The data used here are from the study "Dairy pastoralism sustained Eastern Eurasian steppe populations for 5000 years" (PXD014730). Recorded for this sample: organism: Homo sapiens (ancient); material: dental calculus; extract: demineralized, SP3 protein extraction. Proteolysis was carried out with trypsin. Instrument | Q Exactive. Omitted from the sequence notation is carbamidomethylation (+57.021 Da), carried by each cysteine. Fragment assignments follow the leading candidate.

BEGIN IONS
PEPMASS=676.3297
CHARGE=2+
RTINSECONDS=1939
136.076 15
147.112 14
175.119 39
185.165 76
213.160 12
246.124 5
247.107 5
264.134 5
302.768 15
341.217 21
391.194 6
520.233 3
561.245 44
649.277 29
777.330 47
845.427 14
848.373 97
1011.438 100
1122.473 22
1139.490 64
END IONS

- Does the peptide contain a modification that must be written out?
  None.

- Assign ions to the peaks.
  175.12 y1, 391.19 y3, 520.23 y4, 649.28 y5, 777.33 y6, 848.37 y7, 1011.44 y8, 1139.49 y9, 213.16 b2, 341.22 b3, 1122.47 y9-NH3, 561.25 y9-H2O²⁺, 185.17 a2, 136.08 imm. Y

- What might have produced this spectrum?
  LVQYAQEESER
Estimated probability: 99%
Close rivals: -

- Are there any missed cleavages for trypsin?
  None present.

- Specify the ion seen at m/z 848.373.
  The ion y7 accounts for m/z 848.373: the last 7 residues (AQEESER), charge 1+.

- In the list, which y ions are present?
  y1, y3, y4, y5, y6, y7, y8 and y9.

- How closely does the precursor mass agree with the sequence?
  Expected m/z 676.3281; deviation +2.4 ppm.